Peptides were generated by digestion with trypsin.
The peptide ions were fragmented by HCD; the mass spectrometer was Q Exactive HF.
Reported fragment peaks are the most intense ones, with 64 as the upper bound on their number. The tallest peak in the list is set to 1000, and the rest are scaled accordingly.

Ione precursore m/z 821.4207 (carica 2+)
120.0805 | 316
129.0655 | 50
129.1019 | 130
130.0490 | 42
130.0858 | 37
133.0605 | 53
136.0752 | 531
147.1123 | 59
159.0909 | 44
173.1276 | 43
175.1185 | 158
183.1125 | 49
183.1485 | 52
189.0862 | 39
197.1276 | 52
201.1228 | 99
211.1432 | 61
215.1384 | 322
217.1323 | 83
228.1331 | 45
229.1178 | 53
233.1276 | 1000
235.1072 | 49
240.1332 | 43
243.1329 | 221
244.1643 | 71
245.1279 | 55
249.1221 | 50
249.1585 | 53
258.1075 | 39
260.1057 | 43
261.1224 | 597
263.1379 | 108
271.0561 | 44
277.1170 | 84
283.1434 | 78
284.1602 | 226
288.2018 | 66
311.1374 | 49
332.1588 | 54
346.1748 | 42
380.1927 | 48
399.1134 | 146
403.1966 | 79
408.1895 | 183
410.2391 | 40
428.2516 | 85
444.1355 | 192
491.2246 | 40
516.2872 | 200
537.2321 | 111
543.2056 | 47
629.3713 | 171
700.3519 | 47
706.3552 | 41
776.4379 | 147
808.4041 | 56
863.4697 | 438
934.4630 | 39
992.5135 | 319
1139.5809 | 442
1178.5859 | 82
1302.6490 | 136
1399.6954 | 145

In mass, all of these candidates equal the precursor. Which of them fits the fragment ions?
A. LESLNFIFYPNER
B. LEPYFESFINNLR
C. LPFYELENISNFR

Chosen: B (LEPYFESFINNLR). How many b and y ions match? 4 for A, 12 for B and 3 for C.

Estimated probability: 99%
What each peak is: 175.1185 (y1), 288.2018 (y2), 516.2872 (y4), 629.3713 (y5), 776.4379 (y6), 863.4697 (y7), 992.5135 (y8), 1139.5809 (y9), 1302.6490 (y10), 1399.6954 (y11), 700.3519 (y11^2), 243.1329 (b2), 215.1384 (a2), 228.1331 (int. IN), 233.1276 (int. PY-CO), 235.1072 (int. SF), 249.1221 (int. FE-CO), 261.1224 (int. PY), 277.1170 (int. FE), 283.1434 (int. YF-CO), 311.1374 (int. YF), 408.1895 (int. PYF), 537.2321 (int. EPYF), 120.0805 (immonium F), 136.0752 (immonium Y)